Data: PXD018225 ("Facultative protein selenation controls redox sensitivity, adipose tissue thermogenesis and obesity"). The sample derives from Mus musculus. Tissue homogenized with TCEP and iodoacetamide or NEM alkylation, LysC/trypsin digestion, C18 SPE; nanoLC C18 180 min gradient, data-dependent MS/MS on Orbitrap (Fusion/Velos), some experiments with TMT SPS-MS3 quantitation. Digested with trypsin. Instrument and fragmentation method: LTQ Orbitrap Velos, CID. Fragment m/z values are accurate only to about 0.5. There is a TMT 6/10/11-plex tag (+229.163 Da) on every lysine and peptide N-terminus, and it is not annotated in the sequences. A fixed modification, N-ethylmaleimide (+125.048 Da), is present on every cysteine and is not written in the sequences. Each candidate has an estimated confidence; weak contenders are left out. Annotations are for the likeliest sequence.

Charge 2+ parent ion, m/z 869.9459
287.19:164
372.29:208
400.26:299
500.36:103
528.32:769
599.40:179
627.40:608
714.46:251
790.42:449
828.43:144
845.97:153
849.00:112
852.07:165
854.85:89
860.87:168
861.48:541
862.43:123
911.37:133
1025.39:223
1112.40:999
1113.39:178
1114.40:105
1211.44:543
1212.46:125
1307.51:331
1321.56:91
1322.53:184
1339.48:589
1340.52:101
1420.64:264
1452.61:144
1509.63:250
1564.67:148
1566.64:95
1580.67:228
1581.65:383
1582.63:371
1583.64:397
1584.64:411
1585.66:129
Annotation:
287.19 b(1)
372.29 a(2)
400.26 b(2)
500.36 a(3)
528.32 b(3)
599.40 a(4)
627.40 b(4)
714.46 b(5)
828.43 b(6)
860.87 precursor-18^2
911.37 y(8)
1025.39 y(9)
1112.40 y(10)
1113.39 y(10)+i
1211.44 y(11)
1212.46 y(11)+i
1307.51 b(10)
1321.56 y(12)-18
1322.53 y(12)-17
1339.48 y(12)
1340.52 y(12)+i
1420.64 b(11)
1452.61 y(13)
1564.67 b(13)
Assignment: GIQVSNN(-nh3)GPCLGSR
Probability: 65%
Competing matches: something unlisted (confidence 35%)